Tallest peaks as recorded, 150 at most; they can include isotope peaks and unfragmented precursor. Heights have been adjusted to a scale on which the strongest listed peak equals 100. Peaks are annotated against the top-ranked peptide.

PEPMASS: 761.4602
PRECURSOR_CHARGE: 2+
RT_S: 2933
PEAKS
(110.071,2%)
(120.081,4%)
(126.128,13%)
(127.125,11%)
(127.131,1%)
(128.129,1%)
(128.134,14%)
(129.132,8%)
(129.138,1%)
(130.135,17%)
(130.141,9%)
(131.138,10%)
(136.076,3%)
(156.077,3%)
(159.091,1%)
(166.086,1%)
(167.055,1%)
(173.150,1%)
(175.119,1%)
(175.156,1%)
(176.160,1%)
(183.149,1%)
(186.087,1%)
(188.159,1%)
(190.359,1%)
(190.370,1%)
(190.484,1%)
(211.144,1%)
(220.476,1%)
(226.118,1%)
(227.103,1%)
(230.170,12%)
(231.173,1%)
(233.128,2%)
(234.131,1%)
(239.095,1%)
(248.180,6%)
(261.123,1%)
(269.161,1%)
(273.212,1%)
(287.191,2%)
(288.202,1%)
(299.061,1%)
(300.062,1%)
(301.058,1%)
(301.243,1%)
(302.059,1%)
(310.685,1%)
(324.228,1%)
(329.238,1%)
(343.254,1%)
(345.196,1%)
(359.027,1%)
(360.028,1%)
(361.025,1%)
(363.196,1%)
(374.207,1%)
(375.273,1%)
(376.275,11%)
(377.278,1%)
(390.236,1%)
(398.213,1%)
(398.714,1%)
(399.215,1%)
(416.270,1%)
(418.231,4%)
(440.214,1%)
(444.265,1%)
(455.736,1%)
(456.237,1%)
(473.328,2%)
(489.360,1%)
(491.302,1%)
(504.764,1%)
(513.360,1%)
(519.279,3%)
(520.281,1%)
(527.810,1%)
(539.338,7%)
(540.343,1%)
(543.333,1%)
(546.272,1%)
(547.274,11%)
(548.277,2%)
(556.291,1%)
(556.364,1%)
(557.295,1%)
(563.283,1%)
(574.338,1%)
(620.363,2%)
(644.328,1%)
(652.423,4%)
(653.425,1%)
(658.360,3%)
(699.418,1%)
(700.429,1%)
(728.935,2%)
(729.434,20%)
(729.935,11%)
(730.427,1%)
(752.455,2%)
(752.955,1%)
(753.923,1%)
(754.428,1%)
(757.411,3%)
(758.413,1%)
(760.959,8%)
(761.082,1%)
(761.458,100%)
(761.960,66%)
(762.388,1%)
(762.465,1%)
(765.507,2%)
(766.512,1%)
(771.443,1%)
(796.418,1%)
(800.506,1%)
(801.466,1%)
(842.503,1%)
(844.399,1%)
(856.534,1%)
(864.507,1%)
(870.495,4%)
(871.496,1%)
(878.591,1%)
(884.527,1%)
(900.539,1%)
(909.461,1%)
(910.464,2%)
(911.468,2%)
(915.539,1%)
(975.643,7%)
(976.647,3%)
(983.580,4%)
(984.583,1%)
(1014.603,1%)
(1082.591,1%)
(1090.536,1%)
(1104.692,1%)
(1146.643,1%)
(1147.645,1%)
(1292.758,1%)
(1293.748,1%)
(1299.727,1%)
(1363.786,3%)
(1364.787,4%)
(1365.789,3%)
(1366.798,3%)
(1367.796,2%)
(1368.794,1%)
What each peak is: reporter ion (126.128) | reporter ion (127.125) | reporter ion (127.131) | reporter ion (128.129) | reporter ion (128.134) | reporter ion (129.132) | reporter ion (129.138) | reporter ion (130.135) | reporter ion (130.141) | reporter ion (131.138) | imm(Y) (136.076) | tag ion (230.170) | tag ion iso1 (231.173) | b1 (287.191) | PLL internal (324.228) | y1 (376.275) | y1 iso1 (377.278) | a2 (390.236) | b2 (418.231) | a3 (519.279) | a3 iso1 (520.281) | y2 (539.338) | y2 iso1 (540.343) | b3 (547.274) | b3 iso1 (548.277) | b4 (644.328) | y3 (652.423) | y3 iso1 (653.425) | prec-H2O++ (752.455) | prec-H2O++ iso1 (752.955) | b5 (757.411) | b5 iso1 (758.413) | prec++ (761.458) | prec++ iso1 (761.960) | prec++ iso2 (762.465) | y4 (765.507) | y4 iso1 (766.512) | a6 (842.503) | b6 (870.495) | b6 iso1 (871.496) | y5 (878.591) | y6 (975.643) | y6 iso1 (976.647) | b7 (983.580) | b7 iso1 (984.583) | y7 (1104.692) | b8 (1146.643) | b8 iso1 (1147.645)
First choice: [+229.1629]-GMEPLLIYK[+229.1629]
Probability correct: 0.99
Elemental formula: C66[13C]8H122N12[15N]2O17S
Monoisotopic mass: 1520.9042 Da
Share of listed intensity explained: 72%
Backbone bonds with an ion: 8 of 8
Source protein: ATP-dependent Clp protease ATP-binding subunit ClpX (clpX, A0A6P1ZF81)
Residues: 402-410
Measured neutral mass: 1520.906 Da
Residues the ladder does not order: none
Probable co-eluting peptide: [+229.1629]-DVVDLIM[+15.9949]DK[+229.1629]/2 at m/z 761.44, with b2 (444.265) | y2 (491.302) | b3 (543.333) | b4 (658.360) | b5 (771.443) | y5 (864.507) | b6 (884.527)

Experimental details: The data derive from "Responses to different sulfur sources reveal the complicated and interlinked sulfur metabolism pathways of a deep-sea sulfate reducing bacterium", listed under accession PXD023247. This one is from Oceanidesulfovibrio marinus. Sample conditions: run type: fraction series; strain: CS1; material: cells. Digest: trypsin. MS instrument: Q Exactive Plus | fragmentation: HCD.